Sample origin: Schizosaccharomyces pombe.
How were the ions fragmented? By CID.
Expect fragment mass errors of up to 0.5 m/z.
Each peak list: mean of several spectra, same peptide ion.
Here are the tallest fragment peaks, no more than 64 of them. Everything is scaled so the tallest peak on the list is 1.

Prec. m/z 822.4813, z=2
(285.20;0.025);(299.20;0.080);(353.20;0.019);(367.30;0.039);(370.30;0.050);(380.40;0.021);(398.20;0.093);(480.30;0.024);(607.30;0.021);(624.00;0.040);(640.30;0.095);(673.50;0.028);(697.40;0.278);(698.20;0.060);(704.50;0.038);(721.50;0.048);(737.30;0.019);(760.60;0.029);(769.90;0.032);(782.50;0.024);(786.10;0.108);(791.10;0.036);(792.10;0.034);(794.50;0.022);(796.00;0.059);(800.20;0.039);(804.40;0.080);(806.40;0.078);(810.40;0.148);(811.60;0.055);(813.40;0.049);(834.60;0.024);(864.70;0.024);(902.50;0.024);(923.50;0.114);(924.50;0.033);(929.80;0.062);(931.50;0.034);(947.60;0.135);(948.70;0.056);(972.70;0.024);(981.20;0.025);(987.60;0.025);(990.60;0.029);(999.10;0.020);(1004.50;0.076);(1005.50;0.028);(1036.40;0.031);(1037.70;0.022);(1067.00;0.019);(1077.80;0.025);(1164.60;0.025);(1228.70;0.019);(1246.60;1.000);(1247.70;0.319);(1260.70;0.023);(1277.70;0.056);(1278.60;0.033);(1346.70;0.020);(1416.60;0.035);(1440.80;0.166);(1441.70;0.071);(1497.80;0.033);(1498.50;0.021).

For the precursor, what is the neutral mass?
Applying (m/z − 1.00728) × 2 yields 1642.948 Da.

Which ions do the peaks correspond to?
367.30: y3 +YGK, 480.30: y4 +L, 640.30: y5 +C[Carbamidomethyl], 697.40: y6 +G, 810.40: y7 +L, 923.50: y8 +L, 1246.60: y11 +PLL, 624.00: y11^2, 673.50: y12^2 +V, 299.20: b3 +INA, 398.20: b4 +V, 721.50: b7 +PLL, 834.60: b8 +L, 947.60: b9 +L, 1004.50: b10 +G, 1164.60: b11 +C[Carbamidomethyl], 1277.70: b12 +L, 1440.80: b13 +Y, 1497.80: b14 +G, 1228.70: y11-H2O, 704.50: b7-NH3, 987.60: b10-NH3, 1260.70: b12-NH3, 370.30: a4, 811.60: y7 13C, 924.50: y8 13C, 948.70: b9 13C, 1005.50: b10 13C, 1247.70: y11 13C, 1278.60: b12 13C, 1441.70: b13 13C

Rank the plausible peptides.
INAVPLLLLGC[Carbamidomethyl]LYGK [near certain]

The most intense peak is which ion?
Ion y11 is the peak at m/z 1246.60: the last 11 residues (PLLLLGCLYGK), charge 1+.

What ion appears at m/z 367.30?
What appears at m/z 367.30 is y3, namely the last 3 residues (YGK), charge 1+.

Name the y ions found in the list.
y3, y4, y5, y6, y7, y8, y11 and y12.